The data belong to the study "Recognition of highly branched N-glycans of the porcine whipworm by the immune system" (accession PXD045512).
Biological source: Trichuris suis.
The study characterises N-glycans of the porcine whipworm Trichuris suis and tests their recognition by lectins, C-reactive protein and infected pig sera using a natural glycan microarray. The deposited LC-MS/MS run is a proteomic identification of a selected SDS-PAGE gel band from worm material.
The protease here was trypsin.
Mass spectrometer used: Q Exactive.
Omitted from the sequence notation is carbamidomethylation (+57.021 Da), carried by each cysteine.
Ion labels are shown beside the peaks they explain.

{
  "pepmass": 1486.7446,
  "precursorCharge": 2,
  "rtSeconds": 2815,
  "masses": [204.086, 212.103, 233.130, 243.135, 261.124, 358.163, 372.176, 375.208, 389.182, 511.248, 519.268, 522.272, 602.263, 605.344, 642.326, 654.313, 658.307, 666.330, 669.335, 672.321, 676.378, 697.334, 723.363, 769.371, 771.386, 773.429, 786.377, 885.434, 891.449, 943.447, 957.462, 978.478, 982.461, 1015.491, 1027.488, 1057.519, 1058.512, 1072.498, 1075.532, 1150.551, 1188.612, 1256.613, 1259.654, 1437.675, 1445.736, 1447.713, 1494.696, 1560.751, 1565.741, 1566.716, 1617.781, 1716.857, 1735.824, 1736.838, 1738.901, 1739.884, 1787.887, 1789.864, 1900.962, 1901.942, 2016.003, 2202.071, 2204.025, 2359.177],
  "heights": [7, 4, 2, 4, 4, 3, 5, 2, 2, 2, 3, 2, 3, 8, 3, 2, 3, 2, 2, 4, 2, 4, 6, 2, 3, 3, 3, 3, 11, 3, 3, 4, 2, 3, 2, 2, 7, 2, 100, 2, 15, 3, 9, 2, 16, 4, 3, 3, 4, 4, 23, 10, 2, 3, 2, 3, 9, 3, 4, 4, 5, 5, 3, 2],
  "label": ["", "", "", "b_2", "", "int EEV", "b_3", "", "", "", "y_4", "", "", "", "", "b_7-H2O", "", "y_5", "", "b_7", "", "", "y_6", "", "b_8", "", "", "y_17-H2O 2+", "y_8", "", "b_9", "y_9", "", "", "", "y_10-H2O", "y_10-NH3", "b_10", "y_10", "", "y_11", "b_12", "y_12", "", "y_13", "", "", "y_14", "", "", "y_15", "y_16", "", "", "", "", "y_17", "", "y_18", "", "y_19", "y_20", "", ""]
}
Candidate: IEEVGSGVWDLAVGDWAIPSPAGFGTWR
Chance of being right: 0.90
Mods: none
Formula: C138H198N34O40
Share of listed intensity explained: 70%
Bonds covered: 19 of 27
Protein match: Enoyl-[acyl-carrier-protein] reductase, mitochondrial (M513_04024, A0A085NSU2)
Protein positions: 96-123
Organism: Trichuris suis
Measured neutral mass: 2971.475 Da
Order taken from the database: I1-E2, V4-G7, P21-A22, G25-R28